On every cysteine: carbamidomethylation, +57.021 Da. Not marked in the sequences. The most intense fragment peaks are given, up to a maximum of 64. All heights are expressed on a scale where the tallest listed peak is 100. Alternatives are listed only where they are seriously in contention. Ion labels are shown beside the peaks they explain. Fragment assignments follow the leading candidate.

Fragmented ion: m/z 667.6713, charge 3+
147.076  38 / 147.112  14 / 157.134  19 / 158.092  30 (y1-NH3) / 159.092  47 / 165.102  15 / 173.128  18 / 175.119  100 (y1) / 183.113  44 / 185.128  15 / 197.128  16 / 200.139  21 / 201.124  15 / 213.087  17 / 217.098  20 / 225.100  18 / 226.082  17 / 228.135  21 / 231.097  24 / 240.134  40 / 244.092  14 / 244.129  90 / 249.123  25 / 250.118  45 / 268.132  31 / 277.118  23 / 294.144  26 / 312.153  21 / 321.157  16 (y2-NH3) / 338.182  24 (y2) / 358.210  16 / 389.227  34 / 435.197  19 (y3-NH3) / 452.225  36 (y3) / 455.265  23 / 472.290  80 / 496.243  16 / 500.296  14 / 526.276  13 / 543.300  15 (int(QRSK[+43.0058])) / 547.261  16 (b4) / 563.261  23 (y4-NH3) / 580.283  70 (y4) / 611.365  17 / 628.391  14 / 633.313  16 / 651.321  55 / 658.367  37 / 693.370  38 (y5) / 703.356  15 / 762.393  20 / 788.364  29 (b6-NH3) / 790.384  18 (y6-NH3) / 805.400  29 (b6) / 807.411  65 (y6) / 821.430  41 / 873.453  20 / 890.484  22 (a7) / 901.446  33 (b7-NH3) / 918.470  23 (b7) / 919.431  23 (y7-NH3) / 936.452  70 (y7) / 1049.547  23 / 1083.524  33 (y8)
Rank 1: FDQRSK[+43.0058]IFENLQNYR [0.90]
Chemical formula: C88H133N27O27 | Mass error: +2.8 ppm | Intensity explained: 39% | Backbone bonds with an ion: 10 of 14 | Precursor neutral mass: 1999.992 Da | Residues whose order the peaks leave open: F1-R4, S5-K6

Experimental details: The protein sample was treated with trypsin for digestion. The experiment used HCD for fragmentation.